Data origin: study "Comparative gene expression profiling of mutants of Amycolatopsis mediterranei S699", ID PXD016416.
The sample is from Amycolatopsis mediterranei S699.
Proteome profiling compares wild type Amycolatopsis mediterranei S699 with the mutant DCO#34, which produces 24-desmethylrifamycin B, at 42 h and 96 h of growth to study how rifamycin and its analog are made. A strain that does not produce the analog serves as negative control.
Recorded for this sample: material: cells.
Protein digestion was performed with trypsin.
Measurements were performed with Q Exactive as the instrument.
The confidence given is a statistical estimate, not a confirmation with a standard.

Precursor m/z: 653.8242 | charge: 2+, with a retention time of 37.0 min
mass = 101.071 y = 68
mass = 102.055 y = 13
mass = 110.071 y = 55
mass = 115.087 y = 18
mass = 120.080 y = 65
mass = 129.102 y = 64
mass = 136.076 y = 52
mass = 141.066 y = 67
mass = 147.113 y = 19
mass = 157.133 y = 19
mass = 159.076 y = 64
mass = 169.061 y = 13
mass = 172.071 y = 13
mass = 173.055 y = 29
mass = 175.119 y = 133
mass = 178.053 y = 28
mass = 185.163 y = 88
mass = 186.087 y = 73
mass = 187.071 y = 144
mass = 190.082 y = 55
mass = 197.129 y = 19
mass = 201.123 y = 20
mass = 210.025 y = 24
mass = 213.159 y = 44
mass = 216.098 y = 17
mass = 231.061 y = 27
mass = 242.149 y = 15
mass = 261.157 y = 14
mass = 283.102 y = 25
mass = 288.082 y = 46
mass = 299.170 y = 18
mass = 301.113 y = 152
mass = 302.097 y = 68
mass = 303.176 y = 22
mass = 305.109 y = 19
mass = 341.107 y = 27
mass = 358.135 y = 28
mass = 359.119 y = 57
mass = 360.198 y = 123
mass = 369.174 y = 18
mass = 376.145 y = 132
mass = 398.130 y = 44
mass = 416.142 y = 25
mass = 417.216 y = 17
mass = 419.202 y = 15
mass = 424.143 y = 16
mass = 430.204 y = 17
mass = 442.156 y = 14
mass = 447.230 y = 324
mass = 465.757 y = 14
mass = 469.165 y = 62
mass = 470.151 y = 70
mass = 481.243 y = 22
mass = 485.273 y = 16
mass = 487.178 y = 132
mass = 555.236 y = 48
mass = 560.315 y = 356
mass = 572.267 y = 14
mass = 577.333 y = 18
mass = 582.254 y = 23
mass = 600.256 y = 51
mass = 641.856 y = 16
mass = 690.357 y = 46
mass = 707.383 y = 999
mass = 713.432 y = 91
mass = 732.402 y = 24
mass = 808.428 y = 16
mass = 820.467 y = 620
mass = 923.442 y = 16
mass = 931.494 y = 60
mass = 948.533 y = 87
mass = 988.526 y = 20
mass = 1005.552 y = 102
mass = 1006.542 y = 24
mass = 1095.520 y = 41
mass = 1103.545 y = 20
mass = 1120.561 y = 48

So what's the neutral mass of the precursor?
The neutral mass is 1305.634 Da, from (m/z − 1.00728) × 2.

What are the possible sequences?
ADDGQIFLSGQR, probability 0.99

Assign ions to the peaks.
mz,ion
101.071,imm Q
120.080,imm F
159.076,a2
169.061,b2-H2O
173.055,int(DG)
175.119,y1
186.087,int(GQ)
187.071,b2
201.123,int(LS)
231.061,int(DD)
242.149,int(QI)
261.157,int(IF)
288.082,int(DDG)
299.170,int(GQI)
301.113,int(DGQ)
302.097,b3
303.176,y2
341.107,b4-H2O
359.119,b4
360.198,y3
416.142,int(DDGQ)
430.204,y4-NH3
447.230,y4
465.757,y8-H2O++
469.165,b5-H2O
470.151,b5-NH3
487.178,b5
560.315,y5
572.267,a6
582.254,b6-H2O
600.256,b6
690.357,y6-NH3
707.383,y6
820.467,y7
931.494,y8-NH3
948.533,y8
988.526,y9-NH3
1005.552,y9
1103.545,y10-NH3
1120.561,y10

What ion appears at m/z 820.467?
The peak at m/z 820.467 comes from y7, that is, the last 7 residues (IFLSGQR), charge 1+.

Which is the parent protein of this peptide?
Peptide ABC transporter ATPase (RAM_47540, A0A9R0P7S6), residues 65 to 76.

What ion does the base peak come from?
That peak, m/z 707.383, is y6: the last 6 residues (FLSGQR), charge 1+.